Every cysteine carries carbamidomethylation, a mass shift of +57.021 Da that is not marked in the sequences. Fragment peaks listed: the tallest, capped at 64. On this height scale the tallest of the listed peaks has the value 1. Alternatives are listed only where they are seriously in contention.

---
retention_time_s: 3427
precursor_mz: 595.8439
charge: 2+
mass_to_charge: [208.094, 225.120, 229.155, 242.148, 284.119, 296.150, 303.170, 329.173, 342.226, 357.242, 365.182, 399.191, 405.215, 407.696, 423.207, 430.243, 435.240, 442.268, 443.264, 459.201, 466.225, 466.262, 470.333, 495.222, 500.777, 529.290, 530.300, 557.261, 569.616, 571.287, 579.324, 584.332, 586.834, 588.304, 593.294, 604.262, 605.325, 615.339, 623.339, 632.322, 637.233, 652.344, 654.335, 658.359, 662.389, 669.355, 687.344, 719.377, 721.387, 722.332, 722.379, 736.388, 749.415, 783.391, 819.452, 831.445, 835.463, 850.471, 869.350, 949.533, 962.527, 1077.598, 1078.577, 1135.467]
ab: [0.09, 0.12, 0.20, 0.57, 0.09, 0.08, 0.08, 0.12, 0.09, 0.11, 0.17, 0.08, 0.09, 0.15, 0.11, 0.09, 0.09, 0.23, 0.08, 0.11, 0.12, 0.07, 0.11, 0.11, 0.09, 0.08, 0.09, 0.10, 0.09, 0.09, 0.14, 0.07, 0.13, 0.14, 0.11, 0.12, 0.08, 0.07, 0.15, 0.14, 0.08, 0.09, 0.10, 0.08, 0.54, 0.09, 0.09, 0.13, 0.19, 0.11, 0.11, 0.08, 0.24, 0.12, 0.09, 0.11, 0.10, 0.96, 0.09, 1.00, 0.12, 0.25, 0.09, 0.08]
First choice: IQVTSTGFKPI
Posterior probability: 0.99
Lower-ranked matches: nothing close
Formula: C55H91N13O16
Matched intensity: 49%
Backbone bonds with an ion: 7 of 10
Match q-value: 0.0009
From protein: TonB-dependent receptor, plug (Fjoh_0928, A5FLE9)
Species: Flavobacterium johnsoniae
Order not shown by the fragments: T6-K9
Identified fragments: 229.155 y2 | 662.389 y6 | 749.415 y7 | 850.471 y8 | 949.533 y9 | 1077.598 y10 | 242.148 b2 | 442.268 b4 | 529.290 b5 | 962.527 b9 | 530.300 b10++ | 466.262 y9-H2O++ | 225.120 b2-NH3 | 669.355 b7-H2O | 586.834 precursor-H2O++ | 430.243 int GFKP

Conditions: Source organism: Flavobacterium johnsoniae. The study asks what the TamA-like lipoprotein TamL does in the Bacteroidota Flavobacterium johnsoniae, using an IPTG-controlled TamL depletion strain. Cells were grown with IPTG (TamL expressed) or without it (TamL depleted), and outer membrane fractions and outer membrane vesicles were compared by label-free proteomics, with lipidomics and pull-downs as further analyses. Conditions of this sample: medium: CYE medium. Digestion: trypsin. Analysis was carried out on timsTOF Pro.